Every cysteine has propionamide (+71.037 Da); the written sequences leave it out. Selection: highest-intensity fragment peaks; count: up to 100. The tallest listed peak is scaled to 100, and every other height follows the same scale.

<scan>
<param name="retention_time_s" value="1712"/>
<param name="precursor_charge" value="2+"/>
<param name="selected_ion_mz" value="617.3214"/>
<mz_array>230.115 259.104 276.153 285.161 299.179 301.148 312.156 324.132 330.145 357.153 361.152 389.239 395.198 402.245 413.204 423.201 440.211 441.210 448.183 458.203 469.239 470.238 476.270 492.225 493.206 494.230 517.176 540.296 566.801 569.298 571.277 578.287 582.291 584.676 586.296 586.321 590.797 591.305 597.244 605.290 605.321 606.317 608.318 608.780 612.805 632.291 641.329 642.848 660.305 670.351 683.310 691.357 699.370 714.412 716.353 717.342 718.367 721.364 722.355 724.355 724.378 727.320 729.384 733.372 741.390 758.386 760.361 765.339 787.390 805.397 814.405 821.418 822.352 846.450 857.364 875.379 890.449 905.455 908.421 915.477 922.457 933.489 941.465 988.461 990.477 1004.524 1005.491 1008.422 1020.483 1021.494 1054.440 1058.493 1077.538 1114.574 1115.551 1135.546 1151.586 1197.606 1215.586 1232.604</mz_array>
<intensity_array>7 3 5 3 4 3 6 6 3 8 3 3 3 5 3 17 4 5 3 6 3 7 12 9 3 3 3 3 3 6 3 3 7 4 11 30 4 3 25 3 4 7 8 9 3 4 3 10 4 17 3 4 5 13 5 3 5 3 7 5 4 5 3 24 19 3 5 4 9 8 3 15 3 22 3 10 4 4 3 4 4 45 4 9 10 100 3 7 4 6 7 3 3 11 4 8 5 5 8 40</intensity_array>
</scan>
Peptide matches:
  TQASLQESLEK 0.99
Modifications: none; Molecular formula: C51H88N14O21; Intensity explained: 33%; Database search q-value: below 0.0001; Protein match: Nesprin-1 (SYNE1, Q8NF91); Location: 2399-2409; Organism: Homo sapiens; Neutral mass: 1232.628 Da
Peak identities:
| m/z | ion |
|---|---|
| 1004.524 | y9+ |
| 933.489 | y8+ |
| 733.372 | y6+ |
| 846.450 | y7+ |
| 476.270 | y4+ |
| 1114.574 | y10-H2O+ |
| 608.318 | precursor-H2O++ |
| 230.115 | b2+ |
| 716.353 | y6-NH3+ |
| 276.153 | y2+ |
| 915.477 | y8-H2O+ |
| 941.465 | b9-NH3+ |
| 1115.551 | y10-NH3+ |
| 605.321 | y5+ |
| 389.239 | y3+ |
| 566.801 | y10++ |
| 301.148 | b3+ |

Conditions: Biological source: Homo sapiens. Recorded for this sample: material: cerebral cortex; clinical group: chronic traumatic encephalopathy; extract: sarkosyl-insoluble fraction. Protease used: trypsin. MS instrument: timsTOF Pro.